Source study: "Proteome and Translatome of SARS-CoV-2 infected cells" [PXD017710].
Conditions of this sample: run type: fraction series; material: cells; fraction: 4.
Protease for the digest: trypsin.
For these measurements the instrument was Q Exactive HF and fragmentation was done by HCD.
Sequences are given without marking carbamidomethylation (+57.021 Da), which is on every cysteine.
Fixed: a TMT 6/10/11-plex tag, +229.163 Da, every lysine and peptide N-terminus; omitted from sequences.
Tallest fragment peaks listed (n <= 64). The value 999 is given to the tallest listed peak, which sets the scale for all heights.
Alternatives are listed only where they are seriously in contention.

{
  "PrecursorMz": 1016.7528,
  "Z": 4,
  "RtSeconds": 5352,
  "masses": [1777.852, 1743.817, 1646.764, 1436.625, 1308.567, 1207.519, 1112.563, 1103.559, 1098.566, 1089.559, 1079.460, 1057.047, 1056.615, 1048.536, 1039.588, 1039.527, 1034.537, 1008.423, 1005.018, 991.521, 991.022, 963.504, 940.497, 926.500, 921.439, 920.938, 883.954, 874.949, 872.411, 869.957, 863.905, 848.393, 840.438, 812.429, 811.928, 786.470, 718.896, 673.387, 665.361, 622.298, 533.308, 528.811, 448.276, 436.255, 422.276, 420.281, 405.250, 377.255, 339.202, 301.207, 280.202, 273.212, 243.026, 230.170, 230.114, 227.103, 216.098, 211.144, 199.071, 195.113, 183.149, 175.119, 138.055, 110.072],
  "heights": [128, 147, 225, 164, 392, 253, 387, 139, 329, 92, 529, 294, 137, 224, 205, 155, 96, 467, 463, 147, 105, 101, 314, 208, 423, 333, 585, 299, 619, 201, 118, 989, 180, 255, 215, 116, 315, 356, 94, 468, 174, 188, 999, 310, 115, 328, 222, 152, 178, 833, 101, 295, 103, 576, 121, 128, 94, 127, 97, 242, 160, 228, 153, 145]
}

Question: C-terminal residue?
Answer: R = arginine.

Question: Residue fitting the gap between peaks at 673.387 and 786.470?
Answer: Spacing 113.083 -> leucine or isoleucine (L/I), residue mass 113.084.

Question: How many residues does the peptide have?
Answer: 36 residues.

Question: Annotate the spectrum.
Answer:
175.119,y1
183.149,int PL-CO
195.113,int PP
211.144,int PL
216.098,int SQ
227.103,int PE
230.114,int QT
230.170,tag ion
273.212,a1
301.207,b1
339.202,int PQL
405.250,int PPPL
420.281,a2
436.255,int PPLQ
448.276,b2
528.811,b8 2+
533.308,int PPPLQ
622.298,y5
665.361,int PPLQTQ
673.387,b4
718.896,b12 2+
786.470,b5
811.928,b14 2+
812.429,b14 2+ iso1
840.438,b15 2+
848.393,y7
863.905,y15-NH3 2+
872.411,y15 2+
874.949,b16-H2O 2+
883.954,b16 2+
920.938,y16 2+
921.439,y16 2+ iso1
940.497,b17 2+
1005.018,b18 2+
1008.423,y8
1039.527,b19-H2O 2+
1039.588,b8-NH3
1048.536,b19 2+
1056.615,b8
1079.460,y9
1103.559,b20-H2O 2+
1112.563,b20 2+
1207.519,y10
1308.567,y11
1436.625,y12
1646.764,y14
1743.817,y15

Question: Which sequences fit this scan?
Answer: AFPQLGGRPGPEGEGSLESQPPPLQTQACPESSCLR
Confidence: 0.99

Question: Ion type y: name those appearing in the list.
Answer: y1, y5, y7, y8, y9, y10, y11, y12, y14, y15 and y16.